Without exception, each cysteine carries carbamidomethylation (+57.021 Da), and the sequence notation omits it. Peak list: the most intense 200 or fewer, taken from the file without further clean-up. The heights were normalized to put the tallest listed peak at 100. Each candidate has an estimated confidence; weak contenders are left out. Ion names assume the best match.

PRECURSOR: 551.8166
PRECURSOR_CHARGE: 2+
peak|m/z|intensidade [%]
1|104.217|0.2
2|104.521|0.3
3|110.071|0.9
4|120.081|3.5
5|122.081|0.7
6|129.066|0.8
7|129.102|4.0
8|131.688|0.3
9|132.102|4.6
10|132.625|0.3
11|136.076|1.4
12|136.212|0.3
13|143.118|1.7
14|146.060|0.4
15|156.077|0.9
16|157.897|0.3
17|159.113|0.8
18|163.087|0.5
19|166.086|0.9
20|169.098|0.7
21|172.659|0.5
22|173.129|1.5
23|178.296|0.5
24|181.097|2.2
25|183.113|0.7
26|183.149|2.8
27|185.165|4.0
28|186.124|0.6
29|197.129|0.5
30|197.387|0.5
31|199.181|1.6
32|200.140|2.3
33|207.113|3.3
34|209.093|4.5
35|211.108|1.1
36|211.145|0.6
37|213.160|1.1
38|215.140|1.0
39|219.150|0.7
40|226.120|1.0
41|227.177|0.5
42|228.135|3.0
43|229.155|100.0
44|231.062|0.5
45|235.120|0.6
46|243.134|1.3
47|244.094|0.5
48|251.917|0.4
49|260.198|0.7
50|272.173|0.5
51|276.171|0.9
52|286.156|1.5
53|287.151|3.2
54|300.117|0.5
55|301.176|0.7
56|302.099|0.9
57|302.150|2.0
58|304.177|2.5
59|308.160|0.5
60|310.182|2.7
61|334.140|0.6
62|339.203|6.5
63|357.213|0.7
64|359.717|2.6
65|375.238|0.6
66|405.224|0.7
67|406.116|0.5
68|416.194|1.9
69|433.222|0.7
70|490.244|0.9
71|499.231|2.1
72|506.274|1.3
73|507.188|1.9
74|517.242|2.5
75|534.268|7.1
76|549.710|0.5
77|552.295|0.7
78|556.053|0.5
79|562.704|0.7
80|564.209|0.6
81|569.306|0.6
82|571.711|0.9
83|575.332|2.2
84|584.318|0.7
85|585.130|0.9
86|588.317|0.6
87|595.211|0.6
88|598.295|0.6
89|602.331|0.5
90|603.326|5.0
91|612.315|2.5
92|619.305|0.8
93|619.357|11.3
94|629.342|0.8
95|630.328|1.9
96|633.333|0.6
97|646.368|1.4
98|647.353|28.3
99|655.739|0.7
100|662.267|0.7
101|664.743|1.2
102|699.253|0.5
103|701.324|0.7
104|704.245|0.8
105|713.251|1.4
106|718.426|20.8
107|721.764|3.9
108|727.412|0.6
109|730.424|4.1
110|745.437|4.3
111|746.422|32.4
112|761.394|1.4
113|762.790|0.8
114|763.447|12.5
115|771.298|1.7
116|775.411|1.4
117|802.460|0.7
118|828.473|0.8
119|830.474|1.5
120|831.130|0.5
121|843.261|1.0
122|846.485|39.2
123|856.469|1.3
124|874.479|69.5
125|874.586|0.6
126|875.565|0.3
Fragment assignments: 132.102 (y1 +L); 229.155 (y2 +P); 357.213 (y3 +Q); 304.177 (b2 +FR); 433.222 (b3 +E); 534.268 (b4 +T); 647.353 (b5 +I); 746.422 (b6 +V); 874.479 (b7 +Q); 211.145 (y2-H2O); 339.203 (y3-H2O); 287.151 (b2-NH3); 416.194 (b3-NH3); 517.242 (b4-NH3); 629.342 (b5-H2O); 630.328 (b5-NH3); 856.469 (b7-H2O); 405.224 (a3); 506.274 (a4); 619.357 (a5); 718.426 (a6); 846.485 (a7); 185.165 (int. IV-CO); 197.129 (int. TI-H2O); 200.140 (int. VQ-CO); 213.160 (int. IV); 215.140 (int. TI); 226.120 (int. QP); 228.135 (int. VQ); 120.081 (Imm-F)
Ranked matches:
1. FRETIVQPL, 98%
Chemical formula: C51H83N13O14; Calculated monoisotopic mass: 1101.6182 Da; Share of listed intensity explained: 74%; Protein's organism: Caenorhabditis elegans; Measured neutral mass: 1101.619 Da; Residues the ladder does not order: F1-R2

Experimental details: The sample was obtained from Caenorhabditis elegans. Sample conditions: strain: syp-4::ha(ie29); gfp::cosa-1(meIs8); genotype: HA-tagged SYP-4, GFP-tagged COSA-1; material: meiotic nuclei from germline; time: young adult (48 hours after L1); medium: peptone-enriched nematode growth medium with E. coli OP50; treatment: bait: anti-HA antibody (SYP-4::HA); extract: anti-HA immunoprecipitation, in-gel digestion. The protease used was chymotrypsin.